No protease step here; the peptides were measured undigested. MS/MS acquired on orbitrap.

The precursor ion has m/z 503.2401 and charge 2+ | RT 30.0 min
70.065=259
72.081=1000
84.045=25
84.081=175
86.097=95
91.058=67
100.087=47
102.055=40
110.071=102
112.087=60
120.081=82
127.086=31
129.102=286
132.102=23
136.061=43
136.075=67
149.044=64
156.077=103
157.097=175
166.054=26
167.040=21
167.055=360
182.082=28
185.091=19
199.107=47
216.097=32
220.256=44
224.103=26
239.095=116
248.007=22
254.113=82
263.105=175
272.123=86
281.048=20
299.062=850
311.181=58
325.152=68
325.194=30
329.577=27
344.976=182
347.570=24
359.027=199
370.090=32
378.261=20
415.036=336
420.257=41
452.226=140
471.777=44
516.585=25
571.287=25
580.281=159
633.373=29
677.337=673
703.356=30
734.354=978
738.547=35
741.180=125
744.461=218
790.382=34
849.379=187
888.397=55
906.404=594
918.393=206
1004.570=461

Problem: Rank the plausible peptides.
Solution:
  VGDGPQNRY 99%

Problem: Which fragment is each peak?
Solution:
ion	m/z
y1	182.082
y3	452.226
y4	580.281
y5	677.337
y6	734.354
y7	849.379
y8	906.404
b2	157.097
b3	272.123
y8-H2O	888.397
b3-H2O	254.113
a2	129.102
P immonium	70.065
V immonium	72.081
Q-NH3 immonium	84.045
R-NH3 immonium	112.087
Y immonium	136.075

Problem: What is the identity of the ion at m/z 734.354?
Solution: Identity of m/z 734.354: y6 - the last 6 residues (GPQNRY), charge 1+.